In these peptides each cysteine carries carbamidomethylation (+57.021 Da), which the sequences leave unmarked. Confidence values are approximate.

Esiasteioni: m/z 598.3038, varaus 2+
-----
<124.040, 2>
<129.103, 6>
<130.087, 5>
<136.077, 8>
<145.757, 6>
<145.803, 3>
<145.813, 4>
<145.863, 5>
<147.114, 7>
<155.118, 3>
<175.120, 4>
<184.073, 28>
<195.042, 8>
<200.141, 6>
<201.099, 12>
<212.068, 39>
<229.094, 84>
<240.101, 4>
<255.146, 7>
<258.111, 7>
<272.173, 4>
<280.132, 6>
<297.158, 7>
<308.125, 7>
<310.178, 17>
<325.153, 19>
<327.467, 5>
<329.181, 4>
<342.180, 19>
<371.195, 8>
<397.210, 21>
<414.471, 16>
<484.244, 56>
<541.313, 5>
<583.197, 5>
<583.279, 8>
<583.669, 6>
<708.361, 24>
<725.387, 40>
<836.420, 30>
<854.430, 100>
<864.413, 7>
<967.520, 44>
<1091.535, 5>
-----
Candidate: GNGLPPLDCPR, 75%; alternatively GGNLPPLDCPR, 10%
Annotated peaks, assuming the first: 175.120 is y1, 201.099 is a3, 212.068 is b3-NH3, 229.094 is b3, 255.146 is y2-NH3, 272.173 is y2, 325.153 is b4-NH3, 342.180 is b4, 836.420 is y7-H2O, 854.430 is y7, 967.520 is y8

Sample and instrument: The sample comes from Homo sapiens. Experimental condition: strain: HEK293T; material: cell lysate immunoprecipitate; genotype: transient overexpression of 3xFLAG-RAB11B; treatment: pull-down bait: FLAG-RAB11B; extract: anti-FLAG M2 immunoprecipitate, SDS-PAGE in-gel trypsin digest. The digesting enzyme was trypsin. Spectra were acquired by HCD fragmentation; the instrument was Q Exactive HF.